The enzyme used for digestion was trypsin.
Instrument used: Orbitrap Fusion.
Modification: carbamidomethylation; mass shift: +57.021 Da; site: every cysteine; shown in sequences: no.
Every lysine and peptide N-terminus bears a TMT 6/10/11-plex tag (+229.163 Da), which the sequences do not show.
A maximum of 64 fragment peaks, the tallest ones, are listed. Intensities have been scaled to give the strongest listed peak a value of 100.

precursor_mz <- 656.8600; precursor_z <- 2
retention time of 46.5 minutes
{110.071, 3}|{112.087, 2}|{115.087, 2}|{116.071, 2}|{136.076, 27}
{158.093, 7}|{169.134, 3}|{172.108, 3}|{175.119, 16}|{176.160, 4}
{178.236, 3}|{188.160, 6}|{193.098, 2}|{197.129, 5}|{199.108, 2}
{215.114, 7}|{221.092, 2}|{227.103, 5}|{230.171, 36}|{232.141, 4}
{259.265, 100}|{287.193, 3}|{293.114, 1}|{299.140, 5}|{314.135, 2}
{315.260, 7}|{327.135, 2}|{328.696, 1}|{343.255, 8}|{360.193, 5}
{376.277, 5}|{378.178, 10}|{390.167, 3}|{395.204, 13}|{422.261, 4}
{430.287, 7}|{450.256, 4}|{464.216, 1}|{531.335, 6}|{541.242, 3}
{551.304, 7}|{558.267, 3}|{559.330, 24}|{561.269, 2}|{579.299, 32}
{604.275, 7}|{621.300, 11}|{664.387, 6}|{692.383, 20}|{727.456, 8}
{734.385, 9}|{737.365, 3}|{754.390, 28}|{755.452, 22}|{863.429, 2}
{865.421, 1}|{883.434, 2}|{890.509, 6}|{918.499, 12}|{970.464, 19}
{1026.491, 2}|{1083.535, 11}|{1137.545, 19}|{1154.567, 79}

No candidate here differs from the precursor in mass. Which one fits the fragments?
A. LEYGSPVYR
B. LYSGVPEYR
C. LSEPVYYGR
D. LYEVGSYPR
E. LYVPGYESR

LSEPVYYGR, choice C. Matched b and y fragment ions: 4 for A, 3 for B, 11 for C, 4 for D and 3 for E.

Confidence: 0.99
Matched peaks: 112.09 [R-NH3 immonium] | 136.08 [Y immonium] | 158.09 [y1-NH3] | 175.12 [y1] | 215.11 [y2-NH3] | 230.17 [intact tag] | 232.14 [y2] | 314.14 [internal SEP] | 315.26 [a1] | 343.26 [b1] | 360.19 [internal PVY] | 378.18 [y3-NH3] | 395.20 [y3] | 430.29 [b2] | 531.34 [a3] | 541.24 [y4-NH3] | 558.27 [y4] | 559.33 [b3] | 727.46 [a5] | 737.37 [y6-NH3] | 754.39 [y6] | 755.45 [b5] | 865.42 [y7-H2O] | 883.43 [y7] | 970.46 [y8]
Likely co-fragmented peptide: GYEIPEYGR/2 at m/z 656.84, with 450.26 [b2] | 579.30 [b3] | 621.30 [y5] | 692.38 [b4] | 734.39 [y6] | 863.43 [y7] | 1026.49 [y8]